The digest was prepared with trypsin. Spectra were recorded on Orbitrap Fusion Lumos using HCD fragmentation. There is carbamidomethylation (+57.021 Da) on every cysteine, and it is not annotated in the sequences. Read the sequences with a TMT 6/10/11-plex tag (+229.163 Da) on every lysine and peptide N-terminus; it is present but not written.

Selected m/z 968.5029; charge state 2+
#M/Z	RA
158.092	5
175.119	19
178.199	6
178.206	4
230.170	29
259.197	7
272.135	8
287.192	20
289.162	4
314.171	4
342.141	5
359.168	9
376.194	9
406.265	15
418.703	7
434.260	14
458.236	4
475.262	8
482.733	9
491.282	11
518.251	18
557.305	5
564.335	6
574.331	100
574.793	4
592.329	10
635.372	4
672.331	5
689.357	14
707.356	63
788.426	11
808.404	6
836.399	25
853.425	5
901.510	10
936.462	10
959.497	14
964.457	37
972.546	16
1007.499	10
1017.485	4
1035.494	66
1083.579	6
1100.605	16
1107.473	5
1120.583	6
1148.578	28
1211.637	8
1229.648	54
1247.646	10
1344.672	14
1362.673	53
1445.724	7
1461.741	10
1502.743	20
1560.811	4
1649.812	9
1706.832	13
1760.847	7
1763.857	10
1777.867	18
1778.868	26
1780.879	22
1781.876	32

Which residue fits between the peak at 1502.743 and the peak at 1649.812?
Gap: 147.069 | Match: phenylalanine (F) | Residue mass: 147.068

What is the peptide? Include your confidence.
{"GFGTDEQAIVDVVSNR": "99%"}

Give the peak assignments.
175.12 y1
289.16 y2
376.19 y3
475.26 y4
574.33 y5
689.36 y6
788.43 y7
901.51 y8
972.55 y9
1100.61 y10
1229.65 y11
1344.67 y12
1445.72 y13
1502.74 y14
1649.81 y15
287.19 b1
434.26 b2
491.28 b3
592.33 b4
707.36 b5
836.40 b6
964.46 b7
1035.49 b8
1148.58 b9
1247.65 b10
1362.67 b11
1461.74 b12
1560.81 b13
158.09 y1-NH3
272.14 y2-NH3
359.17 y3-NH3
458.24 y4-NH3
557.31 y5-NH3
672.33 y6-NH3
1083.58 y10-NH3
1211.64 y11-H2O
1017.49 b8-H2O
259.20 a1
406.27 a2
564.34 a4
808.40 a6
936.46 a7
1007.50 a8
1120.58 a9
959.50 parent-H2O(2+)
314.17 int VDV
230.17 cleaved tag

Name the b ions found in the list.
b1, b2, b3, b4, b5, b6, b7, b8, b9, b10, b11, b12 and b13.

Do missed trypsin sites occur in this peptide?
The peptide contains none.

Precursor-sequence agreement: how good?
Calculated m/z 968.5023 implies an error of +0.6 ppm.

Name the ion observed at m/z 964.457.
The identity of the m/z 964.457 peak is b7: the first 7 residues (GFGTDEQ), charge 1+.